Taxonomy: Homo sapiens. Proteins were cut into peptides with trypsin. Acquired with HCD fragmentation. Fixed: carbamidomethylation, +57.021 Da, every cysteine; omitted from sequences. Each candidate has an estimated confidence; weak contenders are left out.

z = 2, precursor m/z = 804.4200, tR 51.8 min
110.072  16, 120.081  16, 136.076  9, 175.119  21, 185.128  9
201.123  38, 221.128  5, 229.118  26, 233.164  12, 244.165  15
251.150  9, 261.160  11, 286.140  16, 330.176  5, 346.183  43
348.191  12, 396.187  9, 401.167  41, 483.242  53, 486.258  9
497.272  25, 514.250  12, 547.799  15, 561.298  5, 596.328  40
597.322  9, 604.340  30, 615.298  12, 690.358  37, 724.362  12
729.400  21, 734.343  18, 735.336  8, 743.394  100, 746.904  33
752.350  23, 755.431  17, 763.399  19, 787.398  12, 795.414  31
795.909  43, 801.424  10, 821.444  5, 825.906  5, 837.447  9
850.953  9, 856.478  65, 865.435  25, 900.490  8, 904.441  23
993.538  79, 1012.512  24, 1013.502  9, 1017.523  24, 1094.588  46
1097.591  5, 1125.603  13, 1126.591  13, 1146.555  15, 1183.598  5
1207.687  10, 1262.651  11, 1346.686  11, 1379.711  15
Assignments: {"175.119": "y1", "346.183": "y3", "483.242": "y4", "596.328": "y5", "743.394": "y6", "856.478": "y7", "993.538": "y8", "497.272": "y8^2+", "1094.588": "y9", "547.799": "y9^2+", "604.340": "y10^2+", "1379.711": "y12", "690.358": "y12^2+", "746.904": "y13^2+", "229.118": "b2", "286.140": "b3", "401.167": "b4", "514.250": "b5", "615.298": "b6", "752.350": "b7", "865.435": "b8", "1012.512": "b9", "1125.603": "b10", "1262.651": "b11", "734.343": "b7-H2O", "735.336": "b7-NH3", "201.123": "a2", "486.258": "a5", "724.362": "a7", "837.447": "a8", "1097.591": "a10", "795.414": "prec-H2O^2+", "795.909": "prec-NH3^2+", "233.164": "int LF-CO", "251.150": "int HL", "261.160": "int LF", "110.072": "imm. H", "120.081": "imm. F"}
Assignment: DLGN[Deamidated]LTHLFLHGNR
P(correct): 0.99
Molecular formula: C71H110N22O21; Error: +2.4 ppm; Matched intensity: 78%; Protein match: Reticulon-4 receptor (RTN4R, Q9BZR6); Residues: 176-189; Protein's organism: Homo sapiens; Residues whose order the peaks leave open: G12-N13